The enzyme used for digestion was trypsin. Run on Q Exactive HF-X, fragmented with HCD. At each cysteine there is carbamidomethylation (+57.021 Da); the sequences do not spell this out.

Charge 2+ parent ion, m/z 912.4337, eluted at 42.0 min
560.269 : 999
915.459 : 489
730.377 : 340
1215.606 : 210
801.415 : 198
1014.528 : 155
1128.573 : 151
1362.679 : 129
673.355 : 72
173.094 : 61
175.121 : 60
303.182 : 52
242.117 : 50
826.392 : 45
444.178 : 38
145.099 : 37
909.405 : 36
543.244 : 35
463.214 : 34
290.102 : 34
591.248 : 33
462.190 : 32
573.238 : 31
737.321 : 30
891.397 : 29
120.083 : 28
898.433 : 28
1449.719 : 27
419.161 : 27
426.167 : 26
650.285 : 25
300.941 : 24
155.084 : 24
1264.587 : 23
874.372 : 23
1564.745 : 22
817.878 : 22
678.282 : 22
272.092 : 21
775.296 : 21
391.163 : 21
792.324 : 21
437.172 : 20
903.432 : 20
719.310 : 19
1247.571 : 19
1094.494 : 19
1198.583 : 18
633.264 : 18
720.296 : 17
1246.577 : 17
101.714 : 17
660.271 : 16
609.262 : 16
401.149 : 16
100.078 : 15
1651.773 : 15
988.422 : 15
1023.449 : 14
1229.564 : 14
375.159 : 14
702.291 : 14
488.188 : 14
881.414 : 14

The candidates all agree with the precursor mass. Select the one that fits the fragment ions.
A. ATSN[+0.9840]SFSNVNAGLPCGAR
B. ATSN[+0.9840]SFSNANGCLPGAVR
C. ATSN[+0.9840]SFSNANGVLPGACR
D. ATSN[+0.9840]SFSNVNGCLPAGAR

A
b and y ions that find a matching peak: 23 for A, 12 for B, 16 for C and 17 for D.

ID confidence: 0.99
What each peak is:
mz,ion
120.083,F immonium
145.099,a2
155.084,b2-H2O
173.094,b2
175.121,y1
242.117,b3-H2O
272.092,SN[+0.9840]S-H2O internal
290.102,SN[+0.9840]S internal
303.182,y3
375.159,b4
437.172,SN[+0.9840]SF internal
444.178,b5-H2O
462.190,b5
463.214,y4
543.244,y5-NH3
560.269,y5
591.248,b6-H2O
609.262,b6
673.355,y6
678.282,b7-H2O
730.377,y7
792.324,b8-H2O
801.415,y8
817.878,y16-NH3++
826.392,y16++
881.414,a9
891.397,b9-H2O
898.433,y9-NH3
903.432,parent-H2O++
909.405,b9
915.459,y9
1014.528,y10
1023.449,b10
1094.494,b11
1128.573,y11
1198.583,y12-NH3
1215.606,y12
1246.577,b13-H2O
1247.571,b13-NH3
1264.587,b13
1362.679,y13
1449.719,y14
1564.745,y15
1651.773,y16